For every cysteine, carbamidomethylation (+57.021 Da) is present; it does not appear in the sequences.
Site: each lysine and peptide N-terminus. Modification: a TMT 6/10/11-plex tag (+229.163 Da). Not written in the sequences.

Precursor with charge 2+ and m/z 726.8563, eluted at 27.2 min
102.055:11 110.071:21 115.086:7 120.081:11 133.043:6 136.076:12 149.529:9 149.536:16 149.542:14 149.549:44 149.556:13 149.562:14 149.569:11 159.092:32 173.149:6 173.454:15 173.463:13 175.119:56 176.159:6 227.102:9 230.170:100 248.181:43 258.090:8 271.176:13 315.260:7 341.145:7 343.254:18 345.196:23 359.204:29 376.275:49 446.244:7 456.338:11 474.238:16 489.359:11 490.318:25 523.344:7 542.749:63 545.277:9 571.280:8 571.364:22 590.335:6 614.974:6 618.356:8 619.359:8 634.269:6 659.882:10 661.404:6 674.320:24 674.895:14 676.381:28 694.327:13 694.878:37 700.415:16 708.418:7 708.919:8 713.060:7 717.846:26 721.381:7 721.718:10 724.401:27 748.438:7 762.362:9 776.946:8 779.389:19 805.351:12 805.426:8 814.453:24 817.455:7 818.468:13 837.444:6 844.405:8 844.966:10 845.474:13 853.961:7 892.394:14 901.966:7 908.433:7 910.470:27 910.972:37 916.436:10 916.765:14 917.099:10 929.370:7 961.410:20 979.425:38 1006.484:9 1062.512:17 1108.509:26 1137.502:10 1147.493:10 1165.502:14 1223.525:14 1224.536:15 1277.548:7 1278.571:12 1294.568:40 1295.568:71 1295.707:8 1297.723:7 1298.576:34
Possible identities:
  DEAEMSSWLR (prob. 0.99)
Mods: only the fixed ones
Formula: C59[13C]4H98N15[15N]O21S
Precursor mass error: +4.3 ppm
Backbone bonds with an ion: 9 of 9
Protein match: Spectrin beta chain, non-erythrocytic 2 (SPTBN2, O15020)
Location: 2312-2321
Protein's organism: Homo sapiens
Neutral mass: 1451.698 Da
Peak labels: 102.055 is imm E; 159.092 is imm W; 175.119 is y_1; 230.170 is intact tag; 271.176 is y_2-NH3; 345.196 is b_1; 446.244 is a_2; 474.238 is b_2; 545.277 is b_3; 674.320 is b_4; 717.846 is precursor-H2O²⁺; 762.362 is y_6-NH3; 779.389 is y_6; 805.351 is b_5; 892.394 is b_6; 908.433 is y_7; 961.410 is b_7-H2O; 979.425 is b_7; 1108.509 is y_9; 1137.502 is a_8; 1147.493 is b_8-H2O; 1165.502 is b_8; 1278.571 is b_9

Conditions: Organism(s): Homo sapiens. Experimental condition: material: sperm from semen; clinical group: normal. The enzyme used for digestion was trypsin. Measured on Orbitrap Fusion (HCD).